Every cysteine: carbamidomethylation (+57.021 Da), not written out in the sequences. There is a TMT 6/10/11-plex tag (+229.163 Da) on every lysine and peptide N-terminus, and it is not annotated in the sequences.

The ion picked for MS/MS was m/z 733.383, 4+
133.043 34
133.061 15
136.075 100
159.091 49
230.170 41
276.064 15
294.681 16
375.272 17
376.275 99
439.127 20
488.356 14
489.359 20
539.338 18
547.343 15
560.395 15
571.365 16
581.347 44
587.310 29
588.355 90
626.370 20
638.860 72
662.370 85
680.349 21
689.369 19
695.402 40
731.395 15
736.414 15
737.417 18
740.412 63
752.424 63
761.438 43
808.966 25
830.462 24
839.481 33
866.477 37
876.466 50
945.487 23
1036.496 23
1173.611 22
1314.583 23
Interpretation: VFADVDCYDLNIDTKDPDK [almost certain, 99%]
Calculated mass: 2929.4988 Da
Bond coverage: 13 of 18
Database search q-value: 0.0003
Neutral mass: 2929.503 Da
Ions assigned: [(133.04, "immonium C(cam)"), (136.08, "immonium Y"), (230.17, "whole tag"), (276.06, "int DC"), (294.68, "y3^2"), (376.28, "y1"), (439.13, "int DCY"), (547.34, "b3"), (581.35, "y6^2"), (588.36, "y3"), (638.86, "y7^2"), (662.37, "b4"), (689.37, "int DTKD"), (695.40, "y8^2"), (752.42, "y9^2"), (761.44, "b5"), (808.97, "y10^2"), (866.48, "y11^2"), (876.47, "b6"), (1036.50, "b7"), (1314.58, "b9")]
Likely interfering peptide: EIVCVTNQWVNSYK, charge 3, m/z 733.40; its peaks: y2 539.34, b3 571.37, y3 626.37, b4 731.40, y4 740.41, b5 830.46, y5 839.48, b8 1173.61

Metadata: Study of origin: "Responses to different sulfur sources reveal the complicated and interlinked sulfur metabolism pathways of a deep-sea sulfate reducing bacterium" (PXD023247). Biological source: Oceanidesulfovibrio marinus. Experimental condition: run type: fraction series; strain: CS1; material: cells. Peptides were generated by digestion with trypsin. Fragment spectra were generated by HCD and measured on Q Exactive Plus.